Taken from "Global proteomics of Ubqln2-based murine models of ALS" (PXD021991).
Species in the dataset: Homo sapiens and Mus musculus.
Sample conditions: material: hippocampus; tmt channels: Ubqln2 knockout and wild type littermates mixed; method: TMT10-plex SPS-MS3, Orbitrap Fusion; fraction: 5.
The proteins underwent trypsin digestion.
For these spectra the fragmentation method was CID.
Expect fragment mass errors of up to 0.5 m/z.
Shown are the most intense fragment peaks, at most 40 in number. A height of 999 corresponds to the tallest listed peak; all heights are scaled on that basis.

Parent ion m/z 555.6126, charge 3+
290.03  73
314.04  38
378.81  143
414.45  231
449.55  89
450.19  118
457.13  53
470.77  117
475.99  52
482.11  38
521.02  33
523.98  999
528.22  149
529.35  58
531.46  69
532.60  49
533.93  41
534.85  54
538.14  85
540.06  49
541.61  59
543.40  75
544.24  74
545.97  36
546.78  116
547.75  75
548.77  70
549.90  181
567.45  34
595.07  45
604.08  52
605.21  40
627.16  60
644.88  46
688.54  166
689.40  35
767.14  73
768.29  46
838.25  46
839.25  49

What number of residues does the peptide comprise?
12 residues long.

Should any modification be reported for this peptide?
Yes, it carries a TMT 6/10/11-plex tag on the N-terminus.

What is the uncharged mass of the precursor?
In daltons, 1663.816, from (m/z − 1.00728) × 3.

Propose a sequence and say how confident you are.
[TMT6plex]-LFHEAAYQADDR - 99%

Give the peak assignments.
290.03 (y2); 314.04 (b3^2+); 378.81 (b4^2+); 414.45 (b5^2+); 450.19 (b6^2+); 475.99 (y4); 604.08 (y5); 627.16 (b3); 688.54 (b10^2+); 767.14 (y6); 768.29 (y6 13C); 838.25 (y7)

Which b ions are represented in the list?
b3, b4, b5, b6 and b10.